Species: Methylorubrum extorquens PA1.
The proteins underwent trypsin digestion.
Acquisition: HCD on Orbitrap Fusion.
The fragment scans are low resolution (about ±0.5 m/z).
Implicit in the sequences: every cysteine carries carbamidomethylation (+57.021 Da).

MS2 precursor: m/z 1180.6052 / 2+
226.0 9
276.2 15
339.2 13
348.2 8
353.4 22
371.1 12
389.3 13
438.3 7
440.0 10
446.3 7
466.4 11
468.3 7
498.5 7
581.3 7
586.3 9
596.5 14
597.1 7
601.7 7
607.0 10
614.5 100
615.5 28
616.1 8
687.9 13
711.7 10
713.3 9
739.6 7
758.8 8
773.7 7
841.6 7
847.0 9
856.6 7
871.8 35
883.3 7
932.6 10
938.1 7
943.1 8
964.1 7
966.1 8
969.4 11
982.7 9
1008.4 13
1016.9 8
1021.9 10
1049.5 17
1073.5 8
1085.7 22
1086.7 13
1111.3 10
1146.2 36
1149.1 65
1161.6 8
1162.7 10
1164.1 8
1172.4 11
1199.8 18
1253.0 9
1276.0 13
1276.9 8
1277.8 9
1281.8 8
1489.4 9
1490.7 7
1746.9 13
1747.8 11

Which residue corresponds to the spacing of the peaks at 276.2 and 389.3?
The spacing comes out at 113.1. That corresponds to leucine or isoleucine (L/I), residue mass 113.1.

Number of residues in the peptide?
Length: 20 residues.

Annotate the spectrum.
614.5	y5
615.5	y5 isotope
353.4	b3
1085.7	y9
1199.8	y10
276.2	y2
596.5	y5-18
1086.7	y9 isotope
389.3	y3
1746.9	b15
466.4	b4
1747.8	b15 isotope
1161.6	b10
1073.5	b9-17
841.6	y7
438.3	a4
1490.7	y13

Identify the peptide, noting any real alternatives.
(pyro)-QKLIEQFGYANPM(ox)QVPQIEK
Est. probability: 99%
Alternatives: none

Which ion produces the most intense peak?
m/z 614.5 is identified as y5, representing the last 5 residues (PQIEK), charge 1+.

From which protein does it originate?
Large ribosomal subunit protein uL5 (rplE, A0A1S1P4W9), residues 23 to 42.

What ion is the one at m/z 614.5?
Peak at m/z 614.5, assigned y5: the last 5 residues (PQIEK), charge 1+.